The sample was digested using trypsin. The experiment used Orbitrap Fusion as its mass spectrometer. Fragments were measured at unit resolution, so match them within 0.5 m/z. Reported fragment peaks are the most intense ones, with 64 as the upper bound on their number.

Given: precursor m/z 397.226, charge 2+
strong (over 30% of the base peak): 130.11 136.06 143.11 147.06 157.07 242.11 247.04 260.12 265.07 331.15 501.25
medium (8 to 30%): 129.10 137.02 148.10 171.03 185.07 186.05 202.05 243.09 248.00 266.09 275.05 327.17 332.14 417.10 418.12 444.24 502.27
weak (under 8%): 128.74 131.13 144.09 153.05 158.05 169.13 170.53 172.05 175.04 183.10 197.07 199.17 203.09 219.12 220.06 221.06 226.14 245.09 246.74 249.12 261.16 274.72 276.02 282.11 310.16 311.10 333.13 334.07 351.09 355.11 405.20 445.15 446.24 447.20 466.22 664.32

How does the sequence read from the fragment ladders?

With m/z 397.226 and charge 2+, the precursor has a neutral mass of 792.437 Da.

y ions, from the C-terminus, starting at water plus a proton (19.018):
y1 147.06: +128.04 = K/Q
y2 260.12: +113.06 = L/I
y3 331.15: +71.03 = A
y4 444.24: +113.09 = L/I
y5 501.25: +57.01 = G
y6 664.32: +163.07 = Y
From the final y ion to the full peptide (MH+): 129.12 = E

Calculated mass 792.438 Da; matched peptide EYGIAIK. Telling L from I or K from Q takes more than these masses.

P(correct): 0.99
What each peak is: [(129.10, "y(1)-H2O"), (136.06, "imm(Y)"), (147.06, "y(1)"), (242.11, "y(2)-H2O"), (260.12, "y(2)"), (265.07, "a(2)"), (275.05, "b(2)-H2O"), (331.15, "y(3)"), (444.24, "y(4)"), (501.25, "y(5)"), (502.27, "y(5) 13C"), (664.32, "y(6)")]